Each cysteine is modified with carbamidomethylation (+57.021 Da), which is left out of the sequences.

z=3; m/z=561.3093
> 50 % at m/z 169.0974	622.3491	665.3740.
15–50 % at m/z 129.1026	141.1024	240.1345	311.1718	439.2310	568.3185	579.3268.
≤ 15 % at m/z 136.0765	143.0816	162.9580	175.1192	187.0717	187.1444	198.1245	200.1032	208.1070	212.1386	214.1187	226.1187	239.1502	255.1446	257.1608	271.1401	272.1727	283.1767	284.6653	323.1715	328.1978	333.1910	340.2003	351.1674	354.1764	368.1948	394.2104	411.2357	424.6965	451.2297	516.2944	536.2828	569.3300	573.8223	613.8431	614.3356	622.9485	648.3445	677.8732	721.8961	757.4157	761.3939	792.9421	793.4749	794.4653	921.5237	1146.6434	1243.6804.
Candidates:
1. PAAAQPPQQKPPAQPR	0.99
Modifications: none | Precursor mass error: +0.0 ppm | Bond coverage: 12 of 15 | From protein: Capsule polysaccharide export protein-like protein (Pden_2126, A1B3X4) | Protein positions: 141-156
Explained peaks: a2 at 141.1024; internal AA at 143.0816; b2 at 169.0974; y1 at 175.1192; internal QP-CO at 198.1245; internal AQ at 200.1032; a3 at 212.1386; internal AAA at 214.1187; internal QP at 226.1187; b3 at 240.1345; y2-NH3 at 255.1446; internal QK at 257.1608; internal AAQ at 271.1401; y2 at 272.1727; a4 at 283.1767; y5++ at 284.6653; b4 at 311.1718; internal QPP at 323.1715; y6++ at 333.1910; internal PQQ at 354.1764; internal AAQP at 368.1948; internal AQPP at 394.2104; a5 at 411.2357; b5 at 439.2310; internal QPPQ at 451.2297; b6 at 536.2828; y5 at 568.3185; y10++ at 573.8223; internal PPQQK at 579.3268; y11-NH3++ at 613.8431; y11++ at 622.3491; y6-NH3 at 648.3445; y6 at 665.3740; y12-NH3++ at 677.8732; y13++ at 721.8961; y14++ at 757.4157; b8 at 761.3939; y15++ at 792.9421; y7 at 793.4749; y8 at 921.5237; y10 at 1146.6434; y11 at 1243.6804

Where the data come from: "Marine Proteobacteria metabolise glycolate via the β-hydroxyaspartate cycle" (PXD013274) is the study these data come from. The sample was sourced from Paracoccus denitrificans PD1222. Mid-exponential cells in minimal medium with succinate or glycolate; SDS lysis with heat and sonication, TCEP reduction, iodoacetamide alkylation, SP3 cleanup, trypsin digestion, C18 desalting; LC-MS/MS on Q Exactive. Experimental condition: strain: PD1222; material: cells; time: mid-exponential phase; extract: SDS lysate, tryptic peptides (SP3). Peptides were produced with trypsin as the protease. The instrument was Q Exactive.